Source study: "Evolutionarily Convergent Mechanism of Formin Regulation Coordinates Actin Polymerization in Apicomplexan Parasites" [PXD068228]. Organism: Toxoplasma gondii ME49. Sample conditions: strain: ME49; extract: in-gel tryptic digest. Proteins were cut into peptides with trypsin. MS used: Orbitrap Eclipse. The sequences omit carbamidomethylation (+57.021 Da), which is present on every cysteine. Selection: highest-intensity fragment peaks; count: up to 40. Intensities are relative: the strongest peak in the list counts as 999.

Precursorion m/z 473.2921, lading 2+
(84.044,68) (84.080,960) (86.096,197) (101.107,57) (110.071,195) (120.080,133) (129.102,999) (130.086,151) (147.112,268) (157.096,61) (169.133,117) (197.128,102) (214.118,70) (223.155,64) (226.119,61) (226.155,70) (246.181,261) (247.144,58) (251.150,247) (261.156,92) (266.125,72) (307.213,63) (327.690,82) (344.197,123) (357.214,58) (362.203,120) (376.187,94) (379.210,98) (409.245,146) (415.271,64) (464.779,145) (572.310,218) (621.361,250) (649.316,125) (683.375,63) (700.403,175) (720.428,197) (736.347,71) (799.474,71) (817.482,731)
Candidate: KPVFVEVK (99%)
Modified residues: none
Mass error: +0.2 ppm
Species: Toxoplasma gondii
Precursor neutral mass: 944.570 Da
Order not shown by the fragments: F4-E6
What each peak is: imm(E-H2O) = 84.044; imm(K-NH3) = 84.080; a1 = 101.107; imm(F) = 120.080; y1-H2O = 129.102; y1-NH3 = 130.086; y1 = 147.112; b2 = 226.155; y2 = 246.181; b3-H2O = 307.213; int PVF = 344.197; y3-H2O = 357.214; int FVE = 376.187; y7++ = 409.245; precursor-NH3++ = 464.779; int PVFVE = 572.310; y5 = 621.361; b6-NH3 = 683.375; b6 = 700.403; y6 = 720.428; b7 = 799.474; y7 = 817.482